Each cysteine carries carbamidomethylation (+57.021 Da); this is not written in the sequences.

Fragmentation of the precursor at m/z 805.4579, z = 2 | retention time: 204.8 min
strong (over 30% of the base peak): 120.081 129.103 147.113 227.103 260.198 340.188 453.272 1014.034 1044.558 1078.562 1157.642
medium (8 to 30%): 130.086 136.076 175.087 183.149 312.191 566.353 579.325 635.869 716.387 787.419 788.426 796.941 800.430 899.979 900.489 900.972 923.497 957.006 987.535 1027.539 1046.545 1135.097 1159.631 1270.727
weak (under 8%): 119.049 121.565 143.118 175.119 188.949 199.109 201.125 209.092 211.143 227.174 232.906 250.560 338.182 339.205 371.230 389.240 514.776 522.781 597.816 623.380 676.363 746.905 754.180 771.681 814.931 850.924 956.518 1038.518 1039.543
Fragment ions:
y1 175.119
y2 338.182
y4 579.325
y5 716.387
y6 787.419
y8 987.535
y9 1044.558
y9(2+) 522.781
y10 1157.642
y11 1270.727
y11(2+) 635.869
b2 227.103
b3 340.188
b4 453.272
b5 566.353
b6 623.380
b11 1159.631
y9-NH3 1027.539
b2-H2O 209.092
a2 199.109
a3 312.191
prec-NH3(2+) 796.941
int(PI-CO) 183.149
int(SL) 201.125
int(PI) 211.143
int(IL) 227.174
int(LLGS) 371.230
Y immonium 136.076
Suggested sequence: [+27.9949]-TPILLGSLAHQIYR
Certainty: 0.70
Lower-ranked matches: T[+27.9949]PILLGSLAHQIYR - 0.15
Localization is not certain.
Protein match: 3-hydroxyisobutyrate dehydrogenase, mitochondrial (Hibadh, Q99L13) | Protein positions: 297-310 | Organism: Mus musculus | Neutral mass: 1608.901 Da

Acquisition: Species sampled: Mus musculus. Sample conditions: material: primary hepatocytes; genotype: liver-specific Cluh knockout. For digestion, trypsin was used. The instrument in this experiment was Q Exactive; ions were fragmented by HCD.